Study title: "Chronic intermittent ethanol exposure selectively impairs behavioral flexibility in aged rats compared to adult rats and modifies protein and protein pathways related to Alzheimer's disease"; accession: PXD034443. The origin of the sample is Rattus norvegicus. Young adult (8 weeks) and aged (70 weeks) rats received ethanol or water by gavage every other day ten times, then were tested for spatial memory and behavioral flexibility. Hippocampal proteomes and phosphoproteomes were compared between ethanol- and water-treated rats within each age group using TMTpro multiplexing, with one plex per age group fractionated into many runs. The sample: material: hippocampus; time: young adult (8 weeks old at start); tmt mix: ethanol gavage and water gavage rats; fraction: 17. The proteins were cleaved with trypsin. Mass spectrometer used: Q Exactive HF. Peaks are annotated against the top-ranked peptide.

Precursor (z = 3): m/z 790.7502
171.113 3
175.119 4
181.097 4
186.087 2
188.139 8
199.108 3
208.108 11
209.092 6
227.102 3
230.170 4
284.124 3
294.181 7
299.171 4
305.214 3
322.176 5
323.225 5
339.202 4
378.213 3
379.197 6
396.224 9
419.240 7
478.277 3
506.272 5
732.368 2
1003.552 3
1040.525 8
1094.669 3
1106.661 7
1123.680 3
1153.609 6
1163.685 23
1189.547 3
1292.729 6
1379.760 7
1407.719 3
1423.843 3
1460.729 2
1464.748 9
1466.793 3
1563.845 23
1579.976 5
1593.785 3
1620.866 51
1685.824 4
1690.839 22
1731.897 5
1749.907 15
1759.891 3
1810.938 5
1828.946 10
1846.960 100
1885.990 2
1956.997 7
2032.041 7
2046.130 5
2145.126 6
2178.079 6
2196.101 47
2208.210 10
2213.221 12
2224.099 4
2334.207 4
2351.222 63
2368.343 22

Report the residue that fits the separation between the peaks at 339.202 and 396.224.
The step is 57.022; glycine (G) has residue mass 57.021 and matches it.

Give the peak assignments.
175.119 y1 +R
419.240 y3 +PF
1106.661 y7
1163.685 y8 +G
1292.729 y9 +E
1379.760 y10 +S
1466.793 y11 +S
1563.845 y12 +P
1620.866 y13 +G
1749.907 y14 +E
1846.960 y15 +P
2032.041 y17 +GQ
2145.126 y18 +I
339.202 b3 +QPI
396.224 b4 +G
1731.897 y14-H2O
1828.946 y15-H2O
1956.997 y16-H2O
208.108 b2-H2O
209.092 b2-NH3
322.176 b3-NH3
378.213 b4-H2O
379.197 b4-NH3
506.272 b5-H2O
732.368 b7-H2O
1189.547 b12-H2O
171.113 internal IG
186.087 internal GQ
199.108 internal PE-CO
227.102 internal PE
284.124 internal PEG
299.171 internal IGQ
305.214 whole tag

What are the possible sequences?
{"QPIGQPEGPSSEGPGTK(tmtpro)PFR": 0.99}

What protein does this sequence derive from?
Similar to RalBP1 associated Eps domain containing protein 2 (RalBP1-interacting protein 2) (Predicted) (Reps2, A6K2P2), residues 218 to 237.

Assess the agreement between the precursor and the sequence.
The calculated m/z comes out at 790.7506, for an error of -0.5 ppm.

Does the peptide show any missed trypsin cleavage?
None were missed.